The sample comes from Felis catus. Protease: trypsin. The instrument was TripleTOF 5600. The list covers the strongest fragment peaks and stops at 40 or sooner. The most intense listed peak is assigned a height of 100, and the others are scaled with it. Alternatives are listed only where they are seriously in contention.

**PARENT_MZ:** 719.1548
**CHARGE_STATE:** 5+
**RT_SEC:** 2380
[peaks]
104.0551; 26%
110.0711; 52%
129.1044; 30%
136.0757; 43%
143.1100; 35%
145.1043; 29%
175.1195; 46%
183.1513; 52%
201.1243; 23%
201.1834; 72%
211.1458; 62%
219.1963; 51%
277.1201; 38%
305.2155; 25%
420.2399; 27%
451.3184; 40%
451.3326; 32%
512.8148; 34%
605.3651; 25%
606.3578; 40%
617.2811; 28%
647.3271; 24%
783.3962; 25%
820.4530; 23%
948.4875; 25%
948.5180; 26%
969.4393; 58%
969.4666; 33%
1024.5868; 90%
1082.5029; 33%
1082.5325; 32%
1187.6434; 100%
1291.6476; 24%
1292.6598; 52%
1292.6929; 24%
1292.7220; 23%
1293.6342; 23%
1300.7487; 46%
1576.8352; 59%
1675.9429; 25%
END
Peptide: [+304.2054]-DGK[+304.2054]DYIFEVMDC[+57.0215]SMPLIGEHQVEDR
Certainty: 0.90
Modifications: an iTRAQ 8-plex tag on the N-terminus, an iTRAQ 8-plex tag on K3 and carbamidomethylation on C12 | Elemental formula: C141[13C]14H243N39[15N]2O50S3 | Mass error: +2.0 ppm | Intensity explained: 54% | Source protein: Synapsin II (SYN2, A0ABI7WQI1) | Position in protein: 384-408 | Organism: Felis catus | Precursor neutral mass: 3590.738 Da | Stretches of unproven order: G2-D4, F7-E8, M10-M14, P15-L16, G18-D24
Interpreted peaks: imm M 104.0551, imm H 110.0711, imm Y 136.0757, y1+ 175.1195, int. PL-CO 183.1513, int. PL 211.1458, int. FE 277.1201, cleaved tag 305.2155, b1+ 420.2399, y8+ 969.4393, b4+ 1024.5868, y9+ 1082.5325, b5+ 1187.6434, y11+ 1292.6598, b6+ 1300.7487, b8+ 1576.8352, b9+ 1675.9429